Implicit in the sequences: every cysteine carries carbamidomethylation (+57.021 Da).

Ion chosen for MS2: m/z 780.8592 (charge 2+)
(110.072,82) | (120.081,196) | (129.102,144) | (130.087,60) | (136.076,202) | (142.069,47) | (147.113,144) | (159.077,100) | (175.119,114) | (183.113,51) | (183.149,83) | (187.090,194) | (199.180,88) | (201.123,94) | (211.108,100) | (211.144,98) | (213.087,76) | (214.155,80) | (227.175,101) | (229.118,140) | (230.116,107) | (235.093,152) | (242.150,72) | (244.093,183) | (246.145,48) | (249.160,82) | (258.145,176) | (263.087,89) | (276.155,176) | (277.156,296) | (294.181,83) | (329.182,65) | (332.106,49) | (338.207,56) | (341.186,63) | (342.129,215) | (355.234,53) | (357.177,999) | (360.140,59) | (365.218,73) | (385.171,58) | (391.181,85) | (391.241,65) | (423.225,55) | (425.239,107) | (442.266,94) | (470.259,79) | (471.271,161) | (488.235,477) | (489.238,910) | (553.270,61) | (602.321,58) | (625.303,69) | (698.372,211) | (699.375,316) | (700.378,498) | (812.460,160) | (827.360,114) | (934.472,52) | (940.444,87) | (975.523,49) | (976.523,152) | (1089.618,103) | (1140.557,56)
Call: MMSASLLSDMEAFK - 0.99
Mods: none
Elemental formula: C66H109N15O22S3
Calculated monoisotopic mass: 1559.7034 Da
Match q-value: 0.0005
Stretches of unproven order: S3-A4, S5-L6, S8-D9, M10-E11
Marked peaks:
(110.072,82) = ? | (120.081,196) = Imm-F | (129.102,144) = y1-H2O | (130.087,60) = y1-NH3 | (136.076,202) = ? | (142.069,47) = ? | (147.113,144) = y1 | (159.077,100) = ? | (175.119,114) = ? | (183.113,51) = ? | (183.149,83) = ? | (187.090,194) = ? | (199.180,88) = ? | (201.123,94) = ? | (211.108,100) = ? | (211.144,98) = ? | (213.087,76) = ? | (214.155,80) = ? | (227.175,101) = ? | (229.118,140) = ? | (230.116,107) = ? | (235.093,152) = a2 | (242.150,72) = ? | (244.093,183) = ? | (246.145,48) = ? | (249.160,82) = ? | (258.145,176) = ? | (263.087,89) = b2 | (276.155,176) = ? | (277.156,296) = y2-NH3 | (294.181,83) = y2 | (329.182,65) = ? | (332.106,49) = b3-H2O | (338.207,56) = ? | (341.186,63) = ? | (342.129,215) = ? | (355.234,53) = ? | (357.177,999) = ? | (360.140,59) = ? | (365.218,73) = y3 | (385.171,58) = ? | (391.181,85) = ? | (391.241,65) = ? | (423.225,55) = ? | (425.239,107) = ? | (442.266,94) = ? | (470.259,79) = ? | (471.271,161) = ? | (488.235,477) = ? | (489.238,910) = ? | (553.270,61) = ? | (602.321,58) = ? | (625.303,69) = y5 | (698.372,211) = ? | (699.375,316) = ? | (700.378,498) = ? | (812.460,160) = ? | (827.360,114) = y7 | (934.472,52) = ? | (940.444,87) = y8 | (975.523,49) = ? | (976.523,152) = ? | (1089.618,103) = ? | (1140.557,56) = y10

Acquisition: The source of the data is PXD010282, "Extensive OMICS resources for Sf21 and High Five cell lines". Species in the dataset: Spodoptera frugiperda and Trichoplusia ni. Sample details: strain: Sf21; material: cells; extract: tryptic peptides, high pH reversed-phase prefractionated; method: MaxQuant Andromeda peak list, HCD FTMS. Proteins were digested with trypsin. The peak lists were processed by MaxQuant, which moves fragments of known charge to their 1+ m/z.